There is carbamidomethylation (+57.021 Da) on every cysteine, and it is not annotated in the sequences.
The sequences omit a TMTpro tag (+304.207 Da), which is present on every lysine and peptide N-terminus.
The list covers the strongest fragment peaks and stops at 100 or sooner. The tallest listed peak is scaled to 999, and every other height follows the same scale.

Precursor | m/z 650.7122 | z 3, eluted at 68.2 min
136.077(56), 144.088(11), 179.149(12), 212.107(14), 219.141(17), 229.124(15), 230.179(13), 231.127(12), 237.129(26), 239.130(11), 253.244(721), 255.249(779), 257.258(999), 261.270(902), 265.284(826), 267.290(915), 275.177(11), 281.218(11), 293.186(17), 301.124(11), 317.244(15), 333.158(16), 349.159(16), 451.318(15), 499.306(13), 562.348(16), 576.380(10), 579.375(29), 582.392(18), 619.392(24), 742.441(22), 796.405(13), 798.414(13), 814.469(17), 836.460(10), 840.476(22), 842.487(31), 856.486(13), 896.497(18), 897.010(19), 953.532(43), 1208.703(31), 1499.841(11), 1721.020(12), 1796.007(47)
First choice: KMEPNYQK
Match probability: 90%
Alternative assignments: none
Mods: only the fixed ones
Theoretical neutral mass: 1949.1226 Da
Error: -4.0 ppm
Matched intensity: 4%
Bonds covered: 5 of 7
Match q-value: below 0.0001
Protein: Elongator complex protein 1 (Elp1, G3H9F5)
Residues: 926-933
Residues whose order the peaks leave open: K1-E3
Identified fragments: [(136.08, "Imm-Y"), (451.32, "y(1)+"), (499.31, "b(3)++"), (562.35, "y(2)-NH3+"), (579.38, "y(2)+"), (742.44, "y(3)+"), (856.49, "y(4)+"), (953.53, "y(5)+"), (1208.70, "b(5)+"), (1499.84, "b(7)+")]

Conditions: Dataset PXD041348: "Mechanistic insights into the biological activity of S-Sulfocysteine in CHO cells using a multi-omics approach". The sample derives from Cricetulus griseus. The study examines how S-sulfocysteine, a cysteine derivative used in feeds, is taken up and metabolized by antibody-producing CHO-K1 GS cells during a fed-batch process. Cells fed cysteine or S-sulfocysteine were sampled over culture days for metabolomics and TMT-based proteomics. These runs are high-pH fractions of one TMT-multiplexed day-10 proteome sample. Peptides were generated by digestion with trypsin. Acquisition instrument: timsTOF Pro.